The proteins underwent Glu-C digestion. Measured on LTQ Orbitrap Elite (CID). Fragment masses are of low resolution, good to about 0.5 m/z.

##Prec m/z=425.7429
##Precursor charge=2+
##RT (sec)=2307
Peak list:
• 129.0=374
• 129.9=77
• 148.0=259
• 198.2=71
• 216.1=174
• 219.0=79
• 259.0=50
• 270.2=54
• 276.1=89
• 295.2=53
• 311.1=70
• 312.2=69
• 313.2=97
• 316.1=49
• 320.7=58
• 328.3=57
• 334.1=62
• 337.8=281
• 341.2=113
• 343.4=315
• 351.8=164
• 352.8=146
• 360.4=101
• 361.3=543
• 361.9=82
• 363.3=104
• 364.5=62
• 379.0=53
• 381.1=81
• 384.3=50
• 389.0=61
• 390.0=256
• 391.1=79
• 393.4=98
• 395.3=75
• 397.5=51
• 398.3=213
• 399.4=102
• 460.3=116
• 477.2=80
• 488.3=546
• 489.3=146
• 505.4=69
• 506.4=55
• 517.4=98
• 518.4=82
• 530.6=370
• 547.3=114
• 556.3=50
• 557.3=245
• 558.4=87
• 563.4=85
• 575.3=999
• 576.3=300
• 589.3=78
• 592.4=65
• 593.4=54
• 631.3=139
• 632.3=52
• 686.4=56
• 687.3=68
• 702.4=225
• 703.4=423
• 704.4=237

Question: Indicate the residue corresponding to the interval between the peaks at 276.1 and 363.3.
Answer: The two peaks differ by 87.2; this matches serine (S), residue mass 87.0.

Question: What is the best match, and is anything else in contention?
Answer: RLAFSKE - 99%

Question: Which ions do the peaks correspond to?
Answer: 129.0 a1; 148.0 y1; 270.2 b2; 276.1 y2; 313.2 a3; 341.2 b3; 363.3 y3; 460.3 a4; 488.3 b4; 489.3 b4+i; 547.3 a5; 557.3 b5-18; 558.4 b5-18+i; 575.3 b5; 576.3 b5+i; 686.4 b6-17; 703.4 b6; 704.4 b6+i

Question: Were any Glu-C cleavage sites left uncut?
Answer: No missed sites.

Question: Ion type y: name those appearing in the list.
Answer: y1, y2 and y3.

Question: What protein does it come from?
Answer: RNA-binding protein mde7 (mde7, O59784), residues 619 to 625 (shared; other genes: 1).